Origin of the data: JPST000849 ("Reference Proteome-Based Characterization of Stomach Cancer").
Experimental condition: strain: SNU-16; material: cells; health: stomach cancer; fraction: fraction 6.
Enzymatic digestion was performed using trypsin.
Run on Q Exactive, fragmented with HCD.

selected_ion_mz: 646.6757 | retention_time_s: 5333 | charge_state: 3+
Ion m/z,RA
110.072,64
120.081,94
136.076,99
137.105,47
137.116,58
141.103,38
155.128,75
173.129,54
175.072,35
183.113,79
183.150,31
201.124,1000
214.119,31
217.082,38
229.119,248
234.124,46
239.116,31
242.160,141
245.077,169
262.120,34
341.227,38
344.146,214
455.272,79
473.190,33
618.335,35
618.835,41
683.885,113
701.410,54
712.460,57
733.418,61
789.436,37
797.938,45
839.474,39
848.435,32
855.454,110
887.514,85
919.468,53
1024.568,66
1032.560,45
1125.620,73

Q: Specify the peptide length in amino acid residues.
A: Its length is 17 residues.

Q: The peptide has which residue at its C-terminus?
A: Lysine, i.e. K.

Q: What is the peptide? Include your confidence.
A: DLDEVLQTHSVFVNVSK(+8)
Match confidence: 99%

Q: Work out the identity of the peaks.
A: 110.072 is immonium H | 120.081 is immonium F | 137.116 is y1-H2O | 155.128 is y1 | 201.124 is a2 | 214.119 is int VN | 217.082 is int DE-CO | 229.119 is b2 | 239.116 is int TH | 242.160 is y2 | 245.077 is int DE | 341.227 is y3 | 344.146 is b3 | 455.272 is y4 | 473.190 is b4 | 618.335 is y11-H2O^2 | 618.835 is y11-NH3^2 | 683.885 is y12^2 | 701.410 is y6 | 733.418 is y13^2 | 797.938 is y14^2 | 855.454 is y15^2 | 887.514 is y8 | 1024.568 is y9 | 1125.620 is y10